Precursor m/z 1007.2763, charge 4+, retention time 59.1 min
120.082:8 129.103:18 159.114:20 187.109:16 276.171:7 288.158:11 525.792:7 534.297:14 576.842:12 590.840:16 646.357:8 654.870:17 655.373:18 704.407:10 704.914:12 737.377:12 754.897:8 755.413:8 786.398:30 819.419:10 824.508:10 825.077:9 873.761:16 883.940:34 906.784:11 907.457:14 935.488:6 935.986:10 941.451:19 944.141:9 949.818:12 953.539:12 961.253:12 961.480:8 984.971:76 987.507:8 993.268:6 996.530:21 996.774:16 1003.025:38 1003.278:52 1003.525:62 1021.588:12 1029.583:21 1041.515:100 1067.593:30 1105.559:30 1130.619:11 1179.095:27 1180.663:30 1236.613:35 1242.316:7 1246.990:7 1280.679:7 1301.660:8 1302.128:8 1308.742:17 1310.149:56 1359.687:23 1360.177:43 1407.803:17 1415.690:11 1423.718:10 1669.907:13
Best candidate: SVTPARIVENIQVFDFKLSDEEMATILSFNRNWR (99%)
Modifications: none | Chemical formula: C180H281N49O54S | Error: +7.2 ppm | Bonds covered: 18 of 33 | From protein: Aldo-keto reductase family 1 member B10 (AKR1B10, O60218) | Protein positions: 264-297 | Taxon: Homo sapiens | Order not fixed by the main ion series: S1-V2, P4-V8, M23-A24, T25-R34
Peaks accounted for: y17++ = 1041.515; y16++ = 984.971; precursor-NH3++++ 13C2 = 1003.525; y21++ = 1310.149; precursor-NH3++++ 13C = 1003.278; y22++ 13C = 1360.177; precursor-NH3++++ = 1003.025; y20++ = 1236.613; y14++ = 883.940; y19+++ = 786.398; b11 = 1180.663; b10 = 1067.593; y18++ = 1105.559; y19++ = 1179.095; y22++ = 1359.687; b18++ = 1029.583; a2 = 159.114; y15++ = 941.451; b12++ 13C = 655.373; b12 = 1308.742; b12++ = 654.870; b13 = 1407.803; b2 = 187.109; y21+++ = 873.761; b11++ = 590.840; b10++ = 534.297; b24+++ = 907.457; b15 = 1669.907; b9 = 953.539; y18+++ = 737.377; b13++ 13C = 704.914; b20++ = 1130.619; y22+++ = 906.784; b3 = 288.158; b13++ = 704.407; y23++ = 1423.718; y13++ = 819.419; b8 = 824.508; F immonium = 120.082; b12-NH3++ = 646.357; y7-H2O = 961.480; y12++ = 754.897; int. FK = 276.171; y31+++ = 1246.990; b10-NH3++ = 525.792; y32+++ = 1280.679; y31++++ = 935.488

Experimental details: organism=Homo sapiens. Cleavage enzyme: trypsin. The data were collected using HCD fragmentation.